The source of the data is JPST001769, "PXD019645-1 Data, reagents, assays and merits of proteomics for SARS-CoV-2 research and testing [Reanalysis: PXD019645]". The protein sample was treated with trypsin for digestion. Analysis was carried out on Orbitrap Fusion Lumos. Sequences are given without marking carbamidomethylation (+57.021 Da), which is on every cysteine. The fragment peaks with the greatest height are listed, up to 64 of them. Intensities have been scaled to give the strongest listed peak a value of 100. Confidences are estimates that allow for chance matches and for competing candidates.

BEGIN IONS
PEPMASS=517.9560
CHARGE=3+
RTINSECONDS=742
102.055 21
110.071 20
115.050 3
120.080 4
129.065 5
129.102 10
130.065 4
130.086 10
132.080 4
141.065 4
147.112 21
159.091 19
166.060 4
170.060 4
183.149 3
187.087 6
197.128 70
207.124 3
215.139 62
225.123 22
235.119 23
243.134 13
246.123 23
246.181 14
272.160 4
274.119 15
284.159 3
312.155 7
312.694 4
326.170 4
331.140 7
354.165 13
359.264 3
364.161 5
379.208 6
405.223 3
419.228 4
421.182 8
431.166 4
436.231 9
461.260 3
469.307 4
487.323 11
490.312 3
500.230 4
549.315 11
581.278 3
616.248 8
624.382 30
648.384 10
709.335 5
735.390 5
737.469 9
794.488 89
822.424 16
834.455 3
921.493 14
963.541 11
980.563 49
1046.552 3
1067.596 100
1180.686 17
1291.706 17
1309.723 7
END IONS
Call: ELEISWGLHQIVK
Posterior probability: 50%
Other candidates: ELELSWGLHQIVK, 50%
The I/L forms fit the peaks equally well.
Observed mass: 1550.846 Da
Annotated peaks (best match): 147.112 [y1 +K]; 246.181 [y2 +V]; 359.264 [y3 +I]; 487.323 [y4 +Q]; 624.382 [y5 +H]; 312.694 [y5^2+]; 737.469 [y6 +L]; 794.488 [y7 +G]; 980.563 [y8 +W]; 1067.596 [y9 +S]; 1180.686 [y10 +I]; 1309.723 [y11 +E]; 243.134 [b2 +EL]; 129.102 [y1-H2O]; 130.086 [y1-NH3]; 963.541 [y8-NH3]; 1291.706 [y11-H2O]; 225.123 [b2-H2O]; 354.165 [b3-H2O]; 102.055 [a1]; 215.139 [a2]; 246.123 [SW-CO internal]; 274.119 [SW internal]; 331.140 [SWG internal]; 379.208 [LHQ internal]; 436.231 [GLHQ internal]; 110.071 [H immonium]; 159.091 [W immonium]